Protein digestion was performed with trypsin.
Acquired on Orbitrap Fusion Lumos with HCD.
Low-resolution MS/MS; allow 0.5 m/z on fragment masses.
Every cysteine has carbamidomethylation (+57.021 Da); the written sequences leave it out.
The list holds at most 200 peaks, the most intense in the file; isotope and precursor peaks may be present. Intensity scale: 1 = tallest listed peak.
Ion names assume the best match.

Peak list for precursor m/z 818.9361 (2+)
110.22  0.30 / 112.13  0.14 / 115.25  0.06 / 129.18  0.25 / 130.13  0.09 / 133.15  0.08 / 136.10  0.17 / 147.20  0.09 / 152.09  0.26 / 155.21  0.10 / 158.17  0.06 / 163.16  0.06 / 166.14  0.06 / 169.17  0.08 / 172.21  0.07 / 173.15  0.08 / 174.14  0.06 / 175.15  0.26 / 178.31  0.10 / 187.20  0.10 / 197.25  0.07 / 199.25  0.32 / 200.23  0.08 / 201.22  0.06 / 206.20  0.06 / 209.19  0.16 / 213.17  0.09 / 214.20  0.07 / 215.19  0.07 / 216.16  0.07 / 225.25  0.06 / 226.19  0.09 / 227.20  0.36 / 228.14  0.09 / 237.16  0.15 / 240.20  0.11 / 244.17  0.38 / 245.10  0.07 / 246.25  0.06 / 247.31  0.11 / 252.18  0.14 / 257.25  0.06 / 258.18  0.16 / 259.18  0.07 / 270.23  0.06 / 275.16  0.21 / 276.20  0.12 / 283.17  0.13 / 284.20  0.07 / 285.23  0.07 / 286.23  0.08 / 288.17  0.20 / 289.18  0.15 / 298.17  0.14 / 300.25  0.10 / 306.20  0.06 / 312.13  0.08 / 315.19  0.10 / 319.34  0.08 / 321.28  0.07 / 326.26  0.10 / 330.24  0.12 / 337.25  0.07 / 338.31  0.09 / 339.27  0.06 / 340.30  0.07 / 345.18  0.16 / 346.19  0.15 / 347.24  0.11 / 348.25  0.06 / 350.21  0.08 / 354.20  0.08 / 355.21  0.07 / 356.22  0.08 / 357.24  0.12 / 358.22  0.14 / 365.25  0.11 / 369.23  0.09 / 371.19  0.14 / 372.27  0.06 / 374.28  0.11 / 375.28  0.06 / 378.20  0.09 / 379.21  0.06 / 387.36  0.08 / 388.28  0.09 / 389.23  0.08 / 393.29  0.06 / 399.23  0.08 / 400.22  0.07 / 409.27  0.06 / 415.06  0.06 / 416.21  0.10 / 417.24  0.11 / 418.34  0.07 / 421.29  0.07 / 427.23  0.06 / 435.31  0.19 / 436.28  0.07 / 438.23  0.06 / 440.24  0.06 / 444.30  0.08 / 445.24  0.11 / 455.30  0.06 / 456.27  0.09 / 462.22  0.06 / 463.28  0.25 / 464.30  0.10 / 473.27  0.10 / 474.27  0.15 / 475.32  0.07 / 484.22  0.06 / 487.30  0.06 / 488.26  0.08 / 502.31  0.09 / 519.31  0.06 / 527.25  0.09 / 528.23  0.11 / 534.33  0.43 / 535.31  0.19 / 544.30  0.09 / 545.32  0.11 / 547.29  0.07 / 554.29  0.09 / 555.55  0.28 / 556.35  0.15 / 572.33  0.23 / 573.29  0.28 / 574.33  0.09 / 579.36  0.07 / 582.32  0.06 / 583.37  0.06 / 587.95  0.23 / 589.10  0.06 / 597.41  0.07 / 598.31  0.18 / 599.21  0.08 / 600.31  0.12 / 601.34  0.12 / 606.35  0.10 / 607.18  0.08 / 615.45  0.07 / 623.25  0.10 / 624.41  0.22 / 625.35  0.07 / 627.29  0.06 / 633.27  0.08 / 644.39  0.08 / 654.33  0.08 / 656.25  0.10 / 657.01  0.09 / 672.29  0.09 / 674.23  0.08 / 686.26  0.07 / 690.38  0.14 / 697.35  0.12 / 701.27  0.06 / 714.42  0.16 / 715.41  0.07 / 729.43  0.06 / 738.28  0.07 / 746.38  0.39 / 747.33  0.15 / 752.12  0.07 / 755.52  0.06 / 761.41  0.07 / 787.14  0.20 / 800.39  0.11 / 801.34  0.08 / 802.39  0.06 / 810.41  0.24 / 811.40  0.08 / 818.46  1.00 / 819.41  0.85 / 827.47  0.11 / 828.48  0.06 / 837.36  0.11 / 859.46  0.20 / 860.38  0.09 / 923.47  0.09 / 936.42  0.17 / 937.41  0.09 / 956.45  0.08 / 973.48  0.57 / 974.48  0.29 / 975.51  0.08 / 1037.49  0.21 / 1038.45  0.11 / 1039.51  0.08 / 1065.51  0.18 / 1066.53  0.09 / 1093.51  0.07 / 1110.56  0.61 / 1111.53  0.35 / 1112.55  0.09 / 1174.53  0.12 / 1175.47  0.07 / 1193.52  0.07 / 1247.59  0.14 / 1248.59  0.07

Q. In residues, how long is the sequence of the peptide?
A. Number of residues: 13.

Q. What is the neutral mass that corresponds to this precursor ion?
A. 1635.858 Da, from (m/z − 1.00728) × 2.

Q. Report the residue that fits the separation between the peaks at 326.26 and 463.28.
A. Measured gap 137.02 versus residue mass 137.06: a match to histidine (H).

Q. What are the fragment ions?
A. y1 at 175.15 | y4 at 598.31 | y6 at 810.41 | y7 at 923.47 | y8 at 1037.49 | y9 at 1174.53 | y9++ at 587.95 | b2 at 227.20 | b3 at 326.26 | b4 at 463.28 | b5 at 600.31 | b6 at 714.42 | b7 at 827.47 | b2-H2O at 209.19 | a2 at 199.25 | a3 at 298.17 | a4 at 435.31 | H immonium at 110.22 | Y immonium at 136.10 | b4 M+1 at 464.30 | y4 M+1 at 599.21 | b6 M+1 at 715.41 | y6 M+1 at 811.40 | b7 M+1 at 828.48 | y8 M+1 at 1038.45 | y9 M+1 at 1175.47

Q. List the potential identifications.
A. LIVHHNLPDLM(ox)YR (firm, 99%)